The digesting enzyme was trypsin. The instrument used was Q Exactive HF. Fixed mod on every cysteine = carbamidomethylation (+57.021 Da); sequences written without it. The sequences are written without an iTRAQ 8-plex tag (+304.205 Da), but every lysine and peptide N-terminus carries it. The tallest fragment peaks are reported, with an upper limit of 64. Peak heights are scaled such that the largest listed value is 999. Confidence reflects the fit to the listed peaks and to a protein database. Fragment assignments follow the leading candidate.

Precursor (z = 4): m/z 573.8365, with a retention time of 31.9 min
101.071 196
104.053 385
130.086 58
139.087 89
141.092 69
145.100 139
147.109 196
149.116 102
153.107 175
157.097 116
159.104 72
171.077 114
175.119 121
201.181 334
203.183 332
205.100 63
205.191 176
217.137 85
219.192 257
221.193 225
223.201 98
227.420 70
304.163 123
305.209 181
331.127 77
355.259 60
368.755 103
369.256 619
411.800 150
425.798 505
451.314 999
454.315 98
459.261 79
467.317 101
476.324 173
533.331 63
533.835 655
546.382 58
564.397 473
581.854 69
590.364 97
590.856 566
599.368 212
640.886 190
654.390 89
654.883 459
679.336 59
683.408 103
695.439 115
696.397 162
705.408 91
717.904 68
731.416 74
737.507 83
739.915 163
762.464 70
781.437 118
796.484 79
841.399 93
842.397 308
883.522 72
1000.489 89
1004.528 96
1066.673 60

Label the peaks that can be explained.
Q immonium	101.071
M immonium	104.053
cleaved tag	305.209
b1++	369.256
b2++	425.798
y1	451.314
b3-H2O++	467.317
b3++	476.324
b4++	533.835
y2	564.397
b5-H2O++	581.854
b5++	590.856
b6++	654.883
y3	695.439
b7-H2O++	696.397
b7++	705.408
b1	737.507
b8-H2O++	739.915
y4	796.484
y5	883.522
b4	1066.673

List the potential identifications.
- KLTDNQTSTMIK (confidence 99%)

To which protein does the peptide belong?
Protein argonaute-1 (AGO1, A0A452EA33), residues 412 to 423; number of other genes with the same peptide: 27.

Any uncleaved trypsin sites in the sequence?
1 missed, following K1.